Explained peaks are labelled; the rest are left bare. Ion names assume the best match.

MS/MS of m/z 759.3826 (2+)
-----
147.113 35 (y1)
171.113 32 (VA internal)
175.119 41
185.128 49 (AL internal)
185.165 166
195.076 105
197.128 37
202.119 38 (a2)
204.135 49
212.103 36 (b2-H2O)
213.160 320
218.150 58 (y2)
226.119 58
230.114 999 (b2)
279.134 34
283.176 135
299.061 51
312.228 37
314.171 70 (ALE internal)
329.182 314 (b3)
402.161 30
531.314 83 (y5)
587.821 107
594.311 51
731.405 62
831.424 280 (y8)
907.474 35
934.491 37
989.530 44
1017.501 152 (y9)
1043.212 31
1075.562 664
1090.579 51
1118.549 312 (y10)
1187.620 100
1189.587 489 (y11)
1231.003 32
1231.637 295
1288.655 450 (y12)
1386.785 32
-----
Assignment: TQVATWANDALEAK
Reliability: confident
Mods: none
Elemental formula: C66H104N18O23
Mass error: -1.0 ppm
Share of listed intensity explained: 57%
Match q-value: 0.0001
Protein match: Probable RNA-binding protein 19 (Rbm19, Q8R3C6)
Protein positions: 143-156
Protein's organism: Mus musculus
Neutral mass: 1516.751 Da

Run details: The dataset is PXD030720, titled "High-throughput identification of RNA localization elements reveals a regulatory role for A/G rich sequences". Sample source (organism): Mus musculus. Desthiobiotinylated in vitro transcribed RNA probes on streptavidin beads incubated with differentiated CAD or N2a cell lysate; eluates TCA-precipitated, microwave-assisted trypsin digestion; nanoAcquity UPLC with Q Exactive, HCD; MaxQuant label-free. Sample conditions: material: RNA pull-down eluate from differentiated neuronal cell lysate; extract: desthiobiotinylated RNA affinity purification. The sample was digested using trypsin. The instrument used was Q Exactive HF. Where isotope peaks gave a fragment's charge, it was converted to its singly charged m/z.